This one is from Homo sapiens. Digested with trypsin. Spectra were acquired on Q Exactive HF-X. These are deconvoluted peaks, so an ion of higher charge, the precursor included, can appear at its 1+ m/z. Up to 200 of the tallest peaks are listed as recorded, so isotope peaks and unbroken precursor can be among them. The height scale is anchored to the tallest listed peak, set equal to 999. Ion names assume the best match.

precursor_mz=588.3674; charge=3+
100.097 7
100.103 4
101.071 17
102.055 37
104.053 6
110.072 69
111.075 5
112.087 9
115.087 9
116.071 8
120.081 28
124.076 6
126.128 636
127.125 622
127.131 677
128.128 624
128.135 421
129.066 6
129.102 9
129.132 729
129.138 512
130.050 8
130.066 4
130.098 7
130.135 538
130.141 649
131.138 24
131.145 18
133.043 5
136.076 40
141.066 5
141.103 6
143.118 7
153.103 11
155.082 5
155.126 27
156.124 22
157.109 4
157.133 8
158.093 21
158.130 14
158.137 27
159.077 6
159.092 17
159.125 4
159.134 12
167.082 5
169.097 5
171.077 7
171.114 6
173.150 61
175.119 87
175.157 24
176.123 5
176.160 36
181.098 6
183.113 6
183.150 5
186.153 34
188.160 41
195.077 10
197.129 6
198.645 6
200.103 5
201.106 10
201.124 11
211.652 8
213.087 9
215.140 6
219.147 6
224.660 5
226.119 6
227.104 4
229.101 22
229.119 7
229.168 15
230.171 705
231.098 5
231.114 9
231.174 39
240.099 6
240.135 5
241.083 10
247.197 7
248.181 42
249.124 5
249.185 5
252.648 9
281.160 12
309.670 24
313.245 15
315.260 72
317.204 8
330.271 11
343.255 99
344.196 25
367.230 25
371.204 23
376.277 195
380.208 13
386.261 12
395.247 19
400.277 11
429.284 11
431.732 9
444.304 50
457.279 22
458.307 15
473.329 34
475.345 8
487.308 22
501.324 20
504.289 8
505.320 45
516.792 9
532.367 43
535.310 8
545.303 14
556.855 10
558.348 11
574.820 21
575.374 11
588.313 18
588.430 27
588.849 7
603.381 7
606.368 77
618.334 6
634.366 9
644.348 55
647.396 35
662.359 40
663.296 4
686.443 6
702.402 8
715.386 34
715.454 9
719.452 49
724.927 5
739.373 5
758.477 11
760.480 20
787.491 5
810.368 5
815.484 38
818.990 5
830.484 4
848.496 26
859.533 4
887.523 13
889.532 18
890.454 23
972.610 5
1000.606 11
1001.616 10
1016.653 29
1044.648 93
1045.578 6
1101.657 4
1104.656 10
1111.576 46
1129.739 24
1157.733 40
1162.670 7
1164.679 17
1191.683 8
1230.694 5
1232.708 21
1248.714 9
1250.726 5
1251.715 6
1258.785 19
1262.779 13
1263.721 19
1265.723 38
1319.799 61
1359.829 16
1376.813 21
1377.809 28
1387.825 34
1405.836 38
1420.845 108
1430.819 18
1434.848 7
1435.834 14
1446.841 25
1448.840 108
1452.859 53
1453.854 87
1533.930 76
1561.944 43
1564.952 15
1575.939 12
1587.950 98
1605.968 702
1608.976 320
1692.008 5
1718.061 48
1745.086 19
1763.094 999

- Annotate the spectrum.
  376.277 is y1; 505.320 is y2; 606.368 is y3; 719.452 is y4; 848.496 is y5; 603.381 is y6++; 1262.779 is y7; 1319.799 is y8; 1420.845 is y9; 343.255 is b1; 444.304 is b2; 501.324 is b3; 558.348 is b4; 458.307 is b5++; 1044.648 is b6; 1157.733 is b7; 1258.785 is b8; 1387.825 is b9; 487.308 is y2-H2O; 830.484 is y5-H2O; 315.260 is a1; 473.329 is a3; 1016.653 is a6; 1129.739 is a7; 1359.829 is a9; 1763.094 is precursor; 102.055 is imm(E); 230.171 is tag ion; 126.128 is reporter; 127.125 is reporter; 127.131 is reporter; 128.128 is reporter; 128.135 is reporter; 129.132 is reporter; 129.138 is reporter; 130.135 is reporter; 130.141 is reporter; 131.138 is reporter; 131.145 is reporter; 231.174 is tag ion iso1

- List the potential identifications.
  (+229.16)-LTGGK(+229.16)EITEK(+229.16), near certain

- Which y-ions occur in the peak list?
  y1, y2, y3, y4, y5, y6, y7, y8 and y9.

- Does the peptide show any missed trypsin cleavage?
  Missed sites: 1, after K5.

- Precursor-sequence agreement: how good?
  The calculated m/z equals 588.3676; accordingly, the error equals -0.3 ppm.